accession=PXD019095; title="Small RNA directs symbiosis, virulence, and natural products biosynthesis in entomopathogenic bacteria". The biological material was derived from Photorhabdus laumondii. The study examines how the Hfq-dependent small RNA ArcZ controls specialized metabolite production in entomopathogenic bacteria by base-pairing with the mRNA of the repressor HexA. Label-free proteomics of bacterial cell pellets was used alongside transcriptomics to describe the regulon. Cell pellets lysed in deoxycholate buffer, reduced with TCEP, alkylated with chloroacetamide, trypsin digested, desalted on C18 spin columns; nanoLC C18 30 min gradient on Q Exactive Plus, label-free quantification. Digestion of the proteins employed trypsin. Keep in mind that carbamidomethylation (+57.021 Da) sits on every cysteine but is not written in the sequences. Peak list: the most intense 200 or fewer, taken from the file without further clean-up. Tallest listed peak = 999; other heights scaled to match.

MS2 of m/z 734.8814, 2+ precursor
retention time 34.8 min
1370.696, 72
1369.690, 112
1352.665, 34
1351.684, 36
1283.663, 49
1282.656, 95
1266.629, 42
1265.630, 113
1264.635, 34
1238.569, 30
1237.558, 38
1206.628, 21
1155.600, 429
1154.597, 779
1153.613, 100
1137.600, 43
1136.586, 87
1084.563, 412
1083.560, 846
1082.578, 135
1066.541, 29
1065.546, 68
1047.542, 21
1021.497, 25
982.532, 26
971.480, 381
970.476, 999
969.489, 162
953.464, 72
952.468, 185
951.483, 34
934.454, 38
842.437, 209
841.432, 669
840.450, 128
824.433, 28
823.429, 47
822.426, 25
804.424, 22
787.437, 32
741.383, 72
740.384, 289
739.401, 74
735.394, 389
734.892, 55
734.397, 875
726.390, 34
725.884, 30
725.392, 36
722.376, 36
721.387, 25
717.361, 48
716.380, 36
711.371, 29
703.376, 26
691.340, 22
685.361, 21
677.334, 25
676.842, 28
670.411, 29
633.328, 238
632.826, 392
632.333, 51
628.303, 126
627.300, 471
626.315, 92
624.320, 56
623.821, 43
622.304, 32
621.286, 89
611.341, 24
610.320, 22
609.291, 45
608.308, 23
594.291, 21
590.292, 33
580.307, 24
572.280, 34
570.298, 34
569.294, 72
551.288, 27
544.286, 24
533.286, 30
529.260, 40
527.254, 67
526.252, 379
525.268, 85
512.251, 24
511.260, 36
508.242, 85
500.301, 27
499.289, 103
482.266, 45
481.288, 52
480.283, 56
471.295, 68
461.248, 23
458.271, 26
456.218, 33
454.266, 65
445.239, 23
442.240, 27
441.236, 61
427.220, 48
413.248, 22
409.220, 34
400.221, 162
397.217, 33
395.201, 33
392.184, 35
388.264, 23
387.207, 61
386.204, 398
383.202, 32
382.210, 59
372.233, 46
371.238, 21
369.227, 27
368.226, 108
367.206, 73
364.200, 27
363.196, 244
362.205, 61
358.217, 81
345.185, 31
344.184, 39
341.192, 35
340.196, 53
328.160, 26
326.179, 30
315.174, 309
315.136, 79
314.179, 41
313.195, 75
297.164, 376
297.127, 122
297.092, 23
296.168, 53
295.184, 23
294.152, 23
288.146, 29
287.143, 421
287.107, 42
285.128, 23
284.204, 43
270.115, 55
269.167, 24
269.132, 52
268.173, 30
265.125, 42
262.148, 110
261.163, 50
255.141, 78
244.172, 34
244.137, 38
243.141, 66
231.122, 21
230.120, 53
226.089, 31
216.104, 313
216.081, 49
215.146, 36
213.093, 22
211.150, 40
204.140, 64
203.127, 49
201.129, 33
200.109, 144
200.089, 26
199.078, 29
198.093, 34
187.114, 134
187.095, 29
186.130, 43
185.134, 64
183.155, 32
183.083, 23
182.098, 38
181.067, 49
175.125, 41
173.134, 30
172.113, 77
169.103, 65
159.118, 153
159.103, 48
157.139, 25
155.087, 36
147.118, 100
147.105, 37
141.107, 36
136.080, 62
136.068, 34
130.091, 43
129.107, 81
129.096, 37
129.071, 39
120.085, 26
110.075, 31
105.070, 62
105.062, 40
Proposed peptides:
  VSQALETLTYTN[Deamidated]K (very likely, 90%)
Modified residues: deamidation on N12
Elemental formula: C64H105N15O24
Monoisotopic mass: 1467.7457 Da
Protein: Large ribosomal subunit protein uL22 (rplV, Q7MYF6)
Residues: 29-41
Taxon: Photorhabdus laumondii
Measured neutral mass: 1467.748 Da
Fragment ions: 526.25 (y4) | 627.30 (y5 +T) | 740.38 (y6 +L) | 841.43 (y7 +T) | 970.48 (y8 +E) | 1083.56 (y9 +L) | 1154.60 (y10 +A) | 1282.66 (y11 +Q) | 1369.69 (y12 +S) | 386.20 (b4) | 499.29 (b5 +L) | 508.24 (y4-H2O) | 609.29 (y5-H2O) | 722.38 (y6-H2O) | 823.43 (y7-H2O) | 952.47 (y8-H2O) | 1065.55 (y9-H2O) | 1136.59 (y10-H2O) | 569.29 (y10-NH3^2+) | 1264.64 (y11-H2O) | 1265.63 (y11-NH3) | 632.83 (y11-H2O^2+) | 1351.68 (y12-H2O) | 1352.67 (y12-NH3) | 676.84 (y12-NH3^2+) | 482.27 (b5-NH3) | 610.32 (b6-H2O) | 711.37 (b7-H2O) | 471.30 (a5) | 725.88 (prec-H2O^2+) | 734.89 (prec^2+) | 344.18 (internal LET) | 400.22 (internal SQAL) | 387.21 (b4 iso1) | 500.30 (b5 iso1) | 527.25 (y4 iso1) | 628.30 (y5 iso1) | 633.33 (y11-H2O^2+ iso1) | 677.33 (y12-NH3^2+ iso1) | 726.39 (prec-H2O^2+ iso1) | 741.38 (y6 iso1) | 824.43 (y7-H2O iso1) | 842.44 (y7 iso1) | 953.46 (y8-H2O iso1) | 971.48 (y8 iso1) | 1066.54 (y9-H2O iso1) | 1084.56 (y9 iso1) | 1137.60 (y10-H2O iso1) | 1155.60 (y10 iso1) | 1266.63 (y11-NH3 iso1) | 1283.66 (y11 iso1) | 1370.70 (y12 iso1)